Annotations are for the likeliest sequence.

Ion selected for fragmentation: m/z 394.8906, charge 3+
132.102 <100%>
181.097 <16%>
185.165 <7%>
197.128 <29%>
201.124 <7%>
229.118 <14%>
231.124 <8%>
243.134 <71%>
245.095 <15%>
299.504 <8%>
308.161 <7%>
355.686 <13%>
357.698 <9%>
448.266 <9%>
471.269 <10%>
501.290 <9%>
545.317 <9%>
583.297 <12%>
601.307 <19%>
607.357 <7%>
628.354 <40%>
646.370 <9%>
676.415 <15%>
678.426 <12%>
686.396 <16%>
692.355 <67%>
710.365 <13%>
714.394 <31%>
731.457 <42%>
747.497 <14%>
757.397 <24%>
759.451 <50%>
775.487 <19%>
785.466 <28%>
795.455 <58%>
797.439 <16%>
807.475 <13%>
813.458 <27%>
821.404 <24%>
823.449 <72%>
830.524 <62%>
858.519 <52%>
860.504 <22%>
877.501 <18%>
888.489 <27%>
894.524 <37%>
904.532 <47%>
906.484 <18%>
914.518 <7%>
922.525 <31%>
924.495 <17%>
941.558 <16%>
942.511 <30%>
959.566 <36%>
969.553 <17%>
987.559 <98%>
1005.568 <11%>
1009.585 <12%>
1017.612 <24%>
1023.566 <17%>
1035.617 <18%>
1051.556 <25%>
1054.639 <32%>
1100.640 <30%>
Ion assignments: 132.102 y(1) | 1035.617 y(9) | 245.095 b(2) | 710.365 b(6) | 355.686 b(6)²⁺ | 823.449 b(7) | 922.525 b(8) | 1051.556 b(9) | 243.134 y(2)-H2O | 1017.612 y(9)-H2O | 181.097 b(2)-CH4SO | 646.370 b(6)-CH4SO | 692.355 b(6)-H2O | 759.451 b(7)-CH4SO | 858.519 b(8)-CH4SO | 987.559 b(9)-CH4SO | 795.455 a(7) | 894.524 a(8) | 1023.566 a(9) | 676.415 int(PSLKHI)
Ranking:
1. M[Oxidation]PSLKHIVEL: 99%
Elemental formula: C53H91N13O15S; Calculated monoisotopic mass: 1181.6478 Da; Share of listed intensity explained: 48%; Cleavages seen: 6 of 9; Protein match: Ran-binding protein 6 (RANBP6, O60518); Precursor neutral mass: 1181.650 Da

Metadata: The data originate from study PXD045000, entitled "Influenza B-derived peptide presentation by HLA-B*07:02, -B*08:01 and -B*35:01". Organism of origin: Homo sapiens. Sample details: strain: C1R.B*07:02; material: B-lymphoblastoid cells; genotype: transfected with HLA-B*07:02; treatment: uninfected; extract: HLA class I peptides immunopurified with W6/32 antibody; fraction: pool 5. A protease was not used on the sample before the peptides were measured. Measurements were performed with Q Exactive as the instrument.